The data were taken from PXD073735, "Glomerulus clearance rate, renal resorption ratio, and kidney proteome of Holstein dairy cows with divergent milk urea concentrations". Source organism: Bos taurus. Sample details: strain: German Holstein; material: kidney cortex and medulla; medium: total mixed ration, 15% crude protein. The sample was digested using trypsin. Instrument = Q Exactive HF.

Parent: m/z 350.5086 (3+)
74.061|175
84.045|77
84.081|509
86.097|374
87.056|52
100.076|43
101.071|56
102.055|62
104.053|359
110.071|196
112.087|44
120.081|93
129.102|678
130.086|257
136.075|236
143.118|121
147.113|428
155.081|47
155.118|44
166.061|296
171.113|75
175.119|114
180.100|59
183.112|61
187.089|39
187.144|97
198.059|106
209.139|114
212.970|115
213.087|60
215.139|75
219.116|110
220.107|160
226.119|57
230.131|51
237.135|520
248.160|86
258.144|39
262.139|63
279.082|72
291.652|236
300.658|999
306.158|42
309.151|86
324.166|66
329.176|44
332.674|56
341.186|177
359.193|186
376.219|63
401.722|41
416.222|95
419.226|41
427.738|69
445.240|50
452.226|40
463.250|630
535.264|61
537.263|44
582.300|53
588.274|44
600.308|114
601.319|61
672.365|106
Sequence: M(ox)MVANKPDK
Confidence: 65%
Not ruled out: MM(ox)VANKPDK (35%)
Too few site-determining ions to place the modification firmly.
Protein: Sorting nexin-2 (SNX2, Q2TBW7)
Position in protein: 434-442
Peaks accounted for, taking the likeliest candidate:
74.061|175 "y1++"
84.045|77 "unknown"
84.081|509 "immonium K-NH3"
86.097|374 "unknown"
87.056|52 "immonium N"
100.076|43 "unknown"
101.071|56 "unknown"
102.055|62 "unknown"
104.053|359 "immonium M"
110.071|196 "unknown"
112.087|44 "unknown"
120.081|93 "unknown"
129.102|678 "y1-H2O"
130.086|257 "y1-NH3"
136.075|236 "unknown"
143.118|121 "unknown"
147.113|428 "y1"
155.081|47 "unknown"
155.118|44 "unknown"
166.061|296 "unknown"
171.113|75 "unknown"
175.119|114 "unknown"
180.100|59 "y3++"
183.112|61 "unknown"
187.089|39 "unknown"
187.144|97 "unknown"
198.059|106 "unknown"
209.139|114 "unknown"
212.970|115 "unknown"
213.087|60 "unknown"
215.139|75 "unknown"
219.116|110 "unknown"
220.107|160 "unknown"
226.119|57 "unknown"
230.131|51 "unknown"
237.135|520 "unknown"
248.160|86 "unknown"
258.144|39 "unknown"
262.139|63 "y2"
279.082|72 "b2"
291.652|236 "unknown"
300.658|999 "unknown"
306.158|42 "unknown"
309.151|86 "unknown"
324.166|66 "unknown"
329.176|44 "precursor-CH4SO+++"
332.674|56 "unknown"
341.186|177 "y3-H2O"
359.193|186 "y3"
376.219|63 "unknown"
401.722|41 "unknown"
416.222|95 "unknown"
419.226|41 "unknown"
427.738|69 "unknown"
445.240|50 "unknown"
452.226|40 "unknown"
463.250|630 "unknown"
535.264|61 "unknown"
537.263|44 "unknown"
582.300|53 "unknown"
588.274|44 "unknown"
600.308|114 "unknown"
601.319|61 "unknown"
672.365|106 "y6"